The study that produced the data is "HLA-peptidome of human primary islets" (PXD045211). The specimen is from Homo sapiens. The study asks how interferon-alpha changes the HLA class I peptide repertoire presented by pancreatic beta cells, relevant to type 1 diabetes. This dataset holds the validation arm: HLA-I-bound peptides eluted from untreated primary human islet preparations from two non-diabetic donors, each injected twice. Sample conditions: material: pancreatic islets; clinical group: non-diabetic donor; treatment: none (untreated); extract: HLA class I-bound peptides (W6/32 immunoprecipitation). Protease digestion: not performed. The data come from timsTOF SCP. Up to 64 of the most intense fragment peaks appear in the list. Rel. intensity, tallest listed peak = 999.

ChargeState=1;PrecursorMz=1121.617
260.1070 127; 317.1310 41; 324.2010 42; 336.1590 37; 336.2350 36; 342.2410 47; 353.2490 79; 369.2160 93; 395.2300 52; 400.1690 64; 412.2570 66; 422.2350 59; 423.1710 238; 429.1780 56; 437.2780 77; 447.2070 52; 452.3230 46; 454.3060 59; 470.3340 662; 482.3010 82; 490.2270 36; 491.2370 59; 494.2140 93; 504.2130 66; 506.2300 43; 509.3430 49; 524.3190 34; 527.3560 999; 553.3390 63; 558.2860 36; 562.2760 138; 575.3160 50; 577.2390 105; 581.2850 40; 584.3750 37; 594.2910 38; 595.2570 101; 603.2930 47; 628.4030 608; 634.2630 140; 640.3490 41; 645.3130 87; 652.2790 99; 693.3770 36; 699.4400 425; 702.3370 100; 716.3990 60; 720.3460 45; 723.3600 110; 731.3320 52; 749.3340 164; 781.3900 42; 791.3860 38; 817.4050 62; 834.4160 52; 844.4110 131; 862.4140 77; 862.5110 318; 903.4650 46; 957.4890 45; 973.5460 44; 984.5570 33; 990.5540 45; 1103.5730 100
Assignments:
470.3340 y4
527.3560 y5
628.4030 y6
699.4400 y7
862.5110 y8
990.5540 y9
260.1070 b2
423.1710 b3
494.2140 b4
595.2570 b5
652.2790 b6
749.3340 b7
862.4140 b8
452.3230 y4-H2O
973.5460 y9-NH3
577.2390 b5-H2O
634.2630 b6-H2O
844.4110 b8-H2O
957.4890 b9-H2O
834.4160 a8
336.1590 int. YAT
369.2160 int. TGPL
Possible peptides:
- MQYATGPLLK - very strong, 99%
Modified residues: none; Calculated mass: 1120.5951 Da; Share of listed intensity explained: 66%; Bonds covered: 8 of 9; Protein: Thioredoxin reductase-like selenoprotein T (SELENOT, P62341); Observed mass: 1120.610 Da; Order taken from the database: L9-K10